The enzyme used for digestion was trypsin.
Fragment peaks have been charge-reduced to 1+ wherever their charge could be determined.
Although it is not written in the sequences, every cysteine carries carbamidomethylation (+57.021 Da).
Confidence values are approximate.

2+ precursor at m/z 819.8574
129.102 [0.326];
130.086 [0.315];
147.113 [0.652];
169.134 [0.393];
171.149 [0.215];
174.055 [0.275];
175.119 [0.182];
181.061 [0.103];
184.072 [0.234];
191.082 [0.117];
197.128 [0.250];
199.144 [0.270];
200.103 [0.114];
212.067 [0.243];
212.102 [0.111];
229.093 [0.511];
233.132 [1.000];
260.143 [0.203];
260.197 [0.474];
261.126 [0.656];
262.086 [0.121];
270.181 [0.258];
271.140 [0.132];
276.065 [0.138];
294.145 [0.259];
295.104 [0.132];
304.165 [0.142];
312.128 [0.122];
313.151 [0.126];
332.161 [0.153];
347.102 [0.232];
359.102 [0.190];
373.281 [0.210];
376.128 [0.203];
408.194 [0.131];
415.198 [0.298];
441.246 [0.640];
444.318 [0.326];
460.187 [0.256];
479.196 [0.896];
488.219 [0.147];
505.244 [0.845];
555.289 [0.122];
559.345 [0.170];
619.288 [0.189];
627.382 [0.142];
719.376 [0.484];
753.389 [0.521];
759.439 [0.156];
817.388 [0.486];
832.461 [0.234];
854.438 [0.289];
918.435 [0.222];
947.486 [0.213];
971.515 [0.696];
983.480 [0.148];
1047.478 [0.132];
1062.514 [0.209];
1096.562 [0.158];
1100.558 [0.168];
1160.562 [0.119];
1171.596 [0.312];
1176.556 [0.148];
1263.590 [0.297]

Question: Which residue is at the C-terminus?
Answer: K, lysine.

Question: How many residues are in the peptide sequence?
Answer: The peptide has 14 residues.

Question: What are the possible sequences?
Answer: NNM[Oxidation]SNDDICDALIK, very strong

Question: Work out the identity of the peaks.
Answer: 129.102 (y1-H2O+) | 130.086 (y1-NH3+) | 147.113 (y1+) | 212.067 (b2-NH3+) | 229.093 (b2+) | 260.197 (y2+) | 312.128 (b3-CH4SO+) | 347.102 (internal CDA) | 359.102 (b3-NH3+) | 373.281 (y3+) | 376.128 (b3+) | 444.318 (y4+) | 460.187 (internal ICDA) | 559.345 (y5+) | 719.376 (y6+) | 832.461 (y7+) | 947.486 (y8+) | 1062.514 (y9+) | 1176.556 (y10+) | 1263.590 (y11+)

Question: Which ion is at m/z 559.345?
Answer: Assignment for m/z 559.345: y5+, i.e. the last 5 residues (DALIK), charge 1+.

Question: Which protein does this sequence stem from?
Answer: SFRICE_022037 (SFRICE_022037, A0A2H1VA64, Spodoptera frugiperda), residues 137 to 150; it is shared, with other genes numbering 1.

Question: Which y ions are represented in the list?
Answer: y1, y2, y3, y4, y5, y6, y7, y8, y9, y10 and y11.

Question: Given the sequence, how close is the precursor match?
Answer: Calc. m/z 819.8585, error -1.4 ppm.